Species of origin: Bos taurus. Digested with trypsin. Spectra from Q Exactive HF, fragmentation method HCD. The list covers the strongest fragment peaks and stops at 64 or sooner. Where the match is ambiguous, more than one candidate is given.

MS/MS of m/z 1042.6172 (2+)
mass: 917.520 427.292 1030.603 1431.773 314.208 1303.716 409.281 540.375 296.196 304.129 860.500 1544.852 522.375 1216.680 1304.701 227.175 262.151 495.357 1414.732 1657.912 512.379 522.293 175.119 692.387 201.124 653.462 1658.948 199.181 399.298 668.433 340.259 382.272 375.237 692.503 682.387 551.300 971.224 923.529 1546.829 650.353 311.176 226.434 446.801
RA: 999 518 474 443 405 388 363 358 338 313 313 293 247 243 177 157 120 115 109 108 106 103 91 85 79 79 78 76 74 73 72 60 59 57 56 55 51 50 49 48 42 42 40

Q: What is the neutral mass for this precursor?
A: Neutral mass: 2083.220 Da; formula: (m/z − 1.00728) × 2.

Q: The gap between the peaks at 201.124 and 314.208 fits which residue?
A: The gap comes to 113.084. The residue that fits is leucine or isoleucine (L/I), residue mass 113.084.

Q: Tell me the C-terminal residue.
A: The residue is arginine (R).

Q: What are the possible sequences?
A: ISLLLIQSWLGPLQFLSR, probability 99%

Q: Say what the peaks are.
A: 175.119 -> y1; 262.151 -> y2; 375.237 -> y3; 650.353 -> y5; 860.500 -> y7; 917.520 -> y8; 1030.603 -> y9; 1216.680 -> y10; 1303.716 -> y11; 1431.773 -> y12; 1544.852 -> y13; 201.124 -> b2; 314.208 -> b3; 427.292 -> b4; 540.375 -> b5; 653.462 -> b6; 1414.732 -> y12-17; 296.196 -> b3-18; 409.281 -> b4-18; 399.298 -> a4; 512.379 -> a5; 199.181 -> internal-LL-28; 227.175 -> internal-LL; 340.259 -> internal-LLL

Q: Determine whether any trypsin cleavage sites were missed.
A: No, none.

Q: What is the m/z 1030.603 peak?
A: The peak at m/z 1030.603 belongs to y9, i.e. the last 9 residues (LGPLQFLSR), charge 1+.